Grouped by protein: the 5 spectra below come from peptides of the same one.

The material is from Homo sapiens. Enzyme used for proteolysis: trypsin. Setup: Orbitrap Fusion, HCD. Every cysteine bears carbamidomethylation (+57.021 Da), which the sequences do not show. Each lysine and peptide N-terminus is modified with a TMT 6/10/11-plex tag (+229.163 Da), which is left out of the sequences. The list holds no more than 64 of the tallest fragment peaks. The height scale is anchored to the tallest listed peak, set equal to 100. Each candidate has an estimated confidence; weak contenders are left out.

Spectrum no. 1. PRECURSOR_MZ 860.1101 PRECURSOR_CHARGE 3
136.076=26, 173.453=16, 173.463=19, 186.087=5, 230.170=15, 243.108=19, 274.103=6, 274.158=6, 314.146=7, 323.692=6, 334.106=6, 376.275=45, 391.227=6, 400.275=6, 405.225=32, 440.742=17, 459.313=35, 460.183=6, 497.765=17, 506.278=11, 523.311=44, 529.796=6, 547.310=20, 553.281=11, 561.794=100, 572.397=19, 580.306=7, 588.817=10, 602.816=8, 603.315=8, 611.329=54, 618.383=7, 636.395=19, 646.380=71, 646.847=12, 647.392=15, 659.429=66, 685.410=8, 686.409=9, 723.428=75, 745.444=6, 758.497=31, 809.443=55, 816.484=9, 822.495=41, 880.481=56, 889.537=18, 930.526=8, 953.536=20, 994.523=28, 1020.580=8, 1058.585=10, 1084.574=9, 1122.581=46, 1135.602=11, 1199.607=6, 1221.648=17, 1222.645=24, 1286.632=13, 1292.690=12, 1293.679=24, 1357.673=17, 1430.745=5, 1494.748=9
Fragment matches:
136.076	immonium Y
186.087	int(AN)
230.170	whole tag
243.108	int(NQ)
274.103	int(ASD)
314.146	int(ANQ)
334.106	int(SDM)
376.275	y1
400.275	b2
459.313	y2-CH4SO
523.311	y2
547.310	b3
572.397	y3-CH4SO
618.383	y3-H2O
636.395	y3
646.380	b4
659.429	y4-CH4SO
723.428	y4
745.444	b5-CH4SO
758.497	y5-CH4SO
809.443	b5
816.484	b6-CH4SO
822.495	y5
880.481	b6
889.537	y6-CH4SO
930.526	b7-CH4SO
953.536	y6
994.523	b7
1020.580	y7-CH4SO
1058.585	b8-CH4SO
1084.574	y7
1122.581	b8
1135.602	y8-CH4SO
1199.607	y8
1221.648	b9
1222.645	y9-CH4SO
1286.632	y9
1292.690	b10
1293.679	y10-CH4SO
1357.673	y10
1430.745	b12-CH4SO
1494.748	b12
Likeliest peptide: GLM(+15.99)VYANQVASDMMVSLM(+15.99)K
Est. probability: 0.99

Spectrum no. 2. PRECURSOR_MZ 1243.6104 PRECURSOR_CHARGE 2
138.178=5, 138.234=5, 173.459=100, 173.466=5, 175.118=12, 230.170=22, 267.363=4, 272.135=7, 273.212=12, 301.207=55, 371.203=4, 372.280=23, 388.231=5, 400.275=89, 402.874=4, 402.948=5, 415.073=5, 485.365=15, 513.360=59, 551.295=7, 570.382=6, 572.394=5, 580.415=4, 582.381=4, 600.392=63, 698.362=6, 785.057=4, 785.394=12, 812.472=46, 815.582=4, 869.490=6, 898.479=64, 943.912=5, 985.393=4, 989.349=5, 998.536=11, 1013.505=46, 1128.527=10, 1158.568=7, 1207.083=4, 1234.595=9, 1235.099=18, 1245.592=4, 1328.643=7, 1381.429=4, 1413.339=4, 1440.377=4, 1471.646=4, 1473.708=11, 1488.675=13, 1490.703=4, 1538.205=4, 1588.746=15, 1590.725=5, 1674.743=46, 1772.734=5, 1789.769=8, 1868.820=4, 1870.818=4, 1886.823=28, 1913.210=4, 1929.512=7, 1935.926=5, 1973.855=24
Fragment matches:
175.118	y1
230.170	whole tag
272.135	y2-NH3
273.212	a1
301.207	b1
371.203	y3-NH3
372.280	a2
388.231	y3
400.275	b2
485.365	a3
513.360	b3
551.295	y4
572.394	a4
582.381	b4-H2O
600.392	b4
698.362	y5
785.394	y6
812.472	b6
869.490	b7
898.479	y7
943.912	y16^2+
998.536	b8
1013.505	y8
1128.527	y9
1158.568	b9
1234.595	precursor-H2O^2+
1235.099	precursor-NH3^2+
1245.592	b10
1328.643	y11
1471.646	y12-NH3
1473.708	b12
1488.675	y12
1588.746	b13
1674.743	y14
1772.734	y15-NH3
1789.769	y15
1868.820	y16-H2O
1886.823	y16
1935.926	b16
1973.855	y17
Likeliest peptide: AVISPDGECSIDDLSFYVNR
Est. probability: 0.99

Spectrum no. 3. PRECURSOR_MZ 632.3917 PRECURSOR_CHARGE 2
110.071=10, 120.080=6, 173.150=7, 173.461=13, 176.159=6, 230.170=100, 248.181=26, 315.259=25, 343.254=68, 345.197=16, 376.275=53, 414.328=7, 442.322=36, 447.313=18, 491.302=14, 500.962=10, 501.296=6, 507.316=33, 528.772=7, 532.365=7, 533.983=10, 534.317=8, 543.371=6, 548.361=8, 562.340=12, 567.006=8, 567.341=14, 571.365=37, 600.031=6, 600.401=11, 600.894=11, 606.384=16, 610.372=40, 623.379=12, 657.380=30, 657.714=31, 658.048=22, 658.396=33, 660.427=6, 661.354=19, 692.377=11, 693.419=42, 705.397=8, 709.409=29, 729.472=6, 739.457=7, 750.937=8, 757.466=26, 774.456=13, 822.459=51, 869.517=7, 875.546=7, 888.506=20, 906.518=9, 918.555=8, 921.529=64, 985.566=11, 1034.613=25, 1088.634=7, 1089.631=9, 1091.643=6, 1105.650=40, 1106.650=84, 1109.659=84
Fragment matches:
230.170	whole tag
315.259	a1
343.254	b1
376.275	y1
414.328	a2
442.322	b2
507.316	y2
543.371	a3
571.365	b3
606.384	y3
658.396	b4
693.419	y4
729.472	a5
739.457	b5-H2O
757.466	b5
822.459	y5
888.506	b6
921.529	y6
Likeliest peptide: LVESVMK
Est. probability: 0.99

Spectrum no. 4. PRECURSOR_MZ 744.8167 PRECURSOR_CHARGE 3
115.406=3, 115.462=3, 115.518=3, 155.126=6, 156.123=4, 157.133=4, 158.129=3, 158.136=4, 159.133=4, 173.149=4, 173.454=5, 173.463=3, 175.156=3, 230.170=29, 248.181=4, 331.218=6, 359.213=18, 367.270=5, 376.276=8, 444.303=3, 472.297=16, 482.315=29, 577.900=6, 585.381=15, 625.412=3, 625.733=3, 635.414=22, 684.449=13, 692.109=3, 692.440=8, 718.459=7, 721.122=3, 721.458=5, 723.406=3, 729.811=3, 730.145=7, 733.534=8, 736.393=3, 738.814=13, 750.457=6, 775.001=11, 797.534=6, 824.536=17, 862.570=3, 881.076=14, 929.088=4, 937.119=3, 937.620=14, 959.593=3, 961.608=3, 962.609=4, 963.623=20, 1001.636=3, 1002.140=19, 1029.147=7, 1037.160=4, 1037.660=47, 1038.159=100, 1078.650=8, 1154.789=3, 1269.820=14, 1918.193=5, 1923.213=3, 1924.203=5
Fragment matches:
230.170	whole tag
331.218	a1
359.213	b1
367.270	y2^2+
376.276	y1
444.303	a2
472.297	b2
482.315	y4^2+
577.900	b6^2+
585.381	b3
625.412	y10^3+
635.414	b7^2+
684.449	b4
718.459	y6^2+
733.534	y2
738.814	precursor-H2O^3+
750.457	b9^2+
775.001	y7^2+
797.534	b5
824.536	y8^2+
862.570	y3
881.076	y9^2+
929.088	b10^2+
937.620	y10^2+
963.623	y4
1078.650	y5
1154.789	b6
1269.820	b7
Likeliest peptide: EIIVIKDTEKK
Est. probability: 0.99

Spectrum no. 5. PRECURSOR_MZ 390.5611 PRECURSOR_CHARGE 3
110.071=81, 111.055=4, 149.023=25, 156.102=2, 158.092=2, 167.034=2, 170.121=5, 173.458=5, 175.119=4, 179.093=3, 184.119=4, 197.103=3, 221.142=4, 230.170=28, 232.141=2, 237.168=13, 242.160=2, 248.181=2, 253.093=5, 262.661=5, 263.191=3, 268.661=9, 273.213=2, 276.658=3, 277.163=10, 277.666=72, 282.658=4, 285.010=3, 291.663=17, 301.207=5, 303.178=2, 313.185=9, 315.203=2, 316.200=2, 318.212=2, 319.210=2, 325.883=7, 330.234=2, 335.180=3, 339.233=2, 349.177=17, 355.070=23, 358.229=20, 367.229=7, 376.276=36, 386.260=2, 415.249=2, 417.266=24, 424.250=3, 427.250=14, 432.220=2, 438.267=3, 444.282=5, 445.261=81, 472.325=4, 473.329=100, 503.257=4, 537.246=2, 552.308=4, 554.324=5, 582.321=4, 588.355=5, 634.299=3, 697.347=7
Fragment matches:
110.071	immonium H
230.170	whole tag
237.168	y2^2+
253.093	int(HD)
273.213	a1
282.658	b4-H2O^2+
291.663	b4^2+
301.207	b1
330.234	a2
349.177	b5^2+
358.229	b2
376.276	y1
417.266	a3
427.250	b3-H2O
445.261	b3
473.329	y2
554.324	a4
582.321	b4
588.355	y3
697.347	b5
Likeliest peptide: AGSHDPK
Est. probability: 0.99
Probable second peptide in the scan: HGQLAEAGR [z=3] - y1 175.119, y2 232.141, y3 303.178, b2 424.250, y4 432.220, y5 503.257, b3 552.308

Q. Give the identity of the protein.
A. A-kinase anchor protein 4 (AKAP4, Q5JQC9).

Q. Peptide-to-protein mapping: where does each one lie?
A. EIIVIKDTEKK (78-88), AVISPDGECSIDDLSFYVNR (204-223), GLMVYANQVASDMMVSLMK (332-350), AGSHDPK (453-459), LVESVMK (700-706).

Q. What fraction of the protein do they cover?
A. 7% (64 of 854 residues).